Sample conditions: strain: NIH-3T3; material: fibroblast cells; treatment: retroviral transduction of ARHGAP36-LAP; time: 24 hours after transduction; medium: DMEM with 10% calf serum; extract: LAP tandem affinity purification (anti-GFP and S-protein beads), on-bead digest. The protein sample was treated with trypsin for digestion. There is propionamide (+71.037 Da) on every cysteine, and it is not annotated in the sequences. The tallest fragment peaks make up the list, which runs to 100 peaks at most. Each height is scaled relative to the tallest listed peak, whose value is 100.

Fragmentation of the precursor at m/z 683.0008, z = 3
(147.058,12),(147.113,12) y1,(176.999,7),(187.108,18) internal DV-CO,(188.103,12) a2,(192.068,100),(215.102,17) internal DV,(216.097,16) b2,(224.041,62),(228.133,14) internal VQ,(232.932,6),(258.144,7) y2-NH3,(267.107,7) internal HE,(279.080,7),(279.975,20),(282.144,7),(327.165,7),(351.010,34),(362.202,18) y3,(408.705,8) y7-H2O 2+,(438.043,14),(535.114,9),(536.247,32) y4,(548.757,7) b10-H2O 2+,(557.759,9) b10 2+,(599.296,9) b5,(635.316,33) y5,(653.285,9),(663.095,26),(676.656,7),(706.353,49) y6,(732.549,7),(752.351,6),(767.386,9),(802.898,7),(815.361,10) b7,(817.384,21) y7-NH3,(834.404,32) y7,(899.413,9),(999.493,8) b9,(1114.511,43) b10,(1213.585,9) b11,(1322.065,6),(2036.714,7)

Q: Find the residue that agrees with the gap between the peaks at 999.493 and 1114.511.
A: Observed difference: 115.018. Matching residue: aspartate (D). Residue mass: 115.027.

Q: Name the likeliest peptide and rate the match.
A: NTFVHESLADVQAVCSQK
Estimated probability: 0.99
Next best: none close

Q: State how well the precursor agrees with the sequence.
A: Theoretical m/z = 683.0020, thus error = -1.7 ppm.

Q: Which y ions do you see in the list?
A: y1, y3, y4, y5, y6 and y7.